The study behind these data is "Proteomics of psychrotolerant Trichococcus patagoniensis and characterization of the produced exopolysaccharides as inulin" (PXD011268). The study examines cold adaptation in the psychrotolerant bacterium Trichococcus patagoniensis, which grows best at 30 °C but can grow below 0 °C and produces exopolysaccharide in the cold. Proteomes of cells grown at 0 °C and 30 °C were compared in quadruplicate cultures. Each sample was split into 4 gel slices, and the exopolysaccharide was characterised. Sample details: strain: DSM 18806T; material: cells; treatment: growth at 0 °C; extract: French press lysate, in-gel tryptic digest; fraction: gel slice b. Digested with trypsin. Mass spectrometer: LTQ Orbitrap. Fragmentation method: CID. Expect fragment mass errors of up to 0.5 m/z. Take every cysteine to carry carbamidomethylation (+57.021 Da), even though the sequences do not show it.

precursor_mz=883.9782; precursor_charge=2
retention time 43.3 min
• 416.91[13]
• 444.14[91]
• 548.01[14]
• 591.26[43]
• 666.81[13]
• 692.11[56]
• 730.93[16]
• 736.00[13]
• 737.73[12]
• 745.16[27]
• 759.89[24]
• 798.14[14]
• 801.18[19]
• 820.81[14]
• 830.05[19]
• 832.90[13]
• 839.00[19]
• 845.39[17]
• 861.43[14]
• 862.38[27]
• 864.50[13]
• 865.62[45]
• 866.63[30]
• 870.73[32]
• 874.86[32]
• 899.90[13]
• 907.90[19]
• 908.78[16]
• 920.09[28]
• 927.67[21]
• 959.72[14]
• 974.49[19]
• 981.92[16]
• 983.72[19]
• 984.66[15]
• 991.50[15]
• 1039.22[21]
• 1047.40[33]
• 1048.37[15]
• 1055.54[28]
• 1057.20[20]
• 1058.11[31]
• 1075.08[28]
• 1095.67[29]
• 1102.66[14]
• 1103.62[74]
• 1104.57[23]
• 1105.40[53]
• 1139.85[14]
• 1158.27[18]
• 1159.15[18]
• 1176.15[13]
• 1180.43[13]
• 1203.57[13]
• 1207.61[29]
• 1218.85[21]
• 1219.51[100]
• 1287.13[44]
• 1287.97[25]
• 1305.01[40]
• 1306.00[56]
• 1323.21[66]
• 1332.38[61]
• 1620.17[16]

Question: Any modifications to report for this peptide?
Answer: No, none.

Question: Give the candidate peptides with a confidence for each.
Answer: TFSVLNNADITFPTVK
How sure: 99%

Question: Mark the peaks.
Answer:
ion	m/z
y4	444.14
y5	591.26
y6	692.11
y8	920.09
y9	991.50
y10	1105.40
y11	1219.51
y12	1332.38
y12++	666.81
y14++	759.89
b5	548.01
b10	1075.08
b11	1176.15
b12	1323.21
b4-H2O	416.91
b8-NH3	830.05
b10-H2O	1057.20
b11-H2O	1158.27
prec-H2O++	874.86

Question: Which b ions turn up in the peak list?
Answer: b5, b10, b11 and b12.

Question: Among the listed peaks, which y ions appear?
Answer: y4, y5, y6, y8, y9, y10, y11, y12 and y14.

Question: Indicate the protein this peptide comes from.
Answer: Oligopeptidase F (C8U37_10175, A0A2T5IR12), residues 175 to 190.